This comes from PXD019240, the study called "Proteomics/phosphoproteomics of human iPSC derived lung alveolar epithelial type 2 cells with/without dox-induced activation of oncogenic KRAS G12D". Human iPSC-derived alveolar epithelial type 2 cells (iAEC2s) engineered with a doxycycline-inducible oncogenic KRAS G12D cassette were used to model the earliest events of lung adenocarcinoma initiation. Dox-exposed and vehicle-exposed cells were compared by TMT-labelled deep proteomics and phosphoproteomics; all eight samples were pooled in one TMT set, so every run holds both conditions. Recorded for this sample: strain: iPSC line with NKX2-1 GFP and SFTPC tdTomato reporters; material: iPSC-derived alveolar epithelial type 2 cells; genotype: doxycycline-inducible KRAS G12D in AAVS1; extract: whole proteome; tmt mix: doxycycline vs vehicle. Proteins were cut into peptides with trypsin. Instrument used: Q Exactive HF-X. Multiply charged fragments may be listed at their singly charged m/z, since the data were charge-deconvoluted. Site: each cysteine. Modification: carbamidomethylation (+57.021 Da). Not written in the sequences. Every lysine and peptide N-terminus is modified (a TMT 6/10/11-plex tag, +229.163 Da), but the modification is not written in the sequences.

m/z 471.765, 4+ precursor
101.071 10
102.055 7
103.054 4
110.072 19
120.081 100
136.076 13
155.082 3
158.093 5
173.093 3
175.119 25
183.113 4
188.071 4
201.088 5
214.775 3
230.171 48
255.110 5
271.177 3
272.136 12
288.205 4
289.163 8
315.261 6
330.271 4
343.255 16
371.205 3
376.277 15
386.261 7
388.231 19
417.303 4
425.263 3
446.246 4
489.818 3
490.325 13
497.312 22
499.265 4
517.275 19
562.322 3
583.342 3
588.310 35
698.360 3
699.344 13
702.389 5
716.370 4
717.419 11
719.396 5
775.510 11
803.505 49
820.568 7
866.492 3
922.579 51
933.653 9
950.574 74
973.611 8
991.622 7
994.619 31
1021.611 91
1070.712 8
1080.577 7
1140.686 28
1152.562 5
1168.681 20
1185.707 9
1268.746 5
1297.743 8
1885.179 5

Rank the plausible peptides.
SEKFAFQAEVNR (99%)

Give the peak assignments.
175.119 y1, 289.163 y2, 388.231 y3, 517.275 y4, 588.310 y5, 716.370 y6, 446.246 b2, 803.505 b3, 950.574 b4, 1021.611 b5, 1168.681 b6, 158.093 y1-NH3, 272.136 y2-NH3, 371.205 y3-NH3, 499.265 y4-H2O, 698.360 y6-H2O, 699.344 y6-NH3, 775.510 a3, 922.579 a4, 1140.686 a6, 173.093 internal-AE-CO, 201.088 internal-AE, 101.071 immonium Q, 102.055 immonium E, 120.081 immonium F, 230.171 intact tag

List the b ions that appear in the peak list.
b2, b3, b4, b5 and b6.

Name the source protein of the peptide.
Endoplasmin (HSP90B1, P14625), residues 73 to 84.

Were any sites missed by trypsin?
1 altogether: after K3.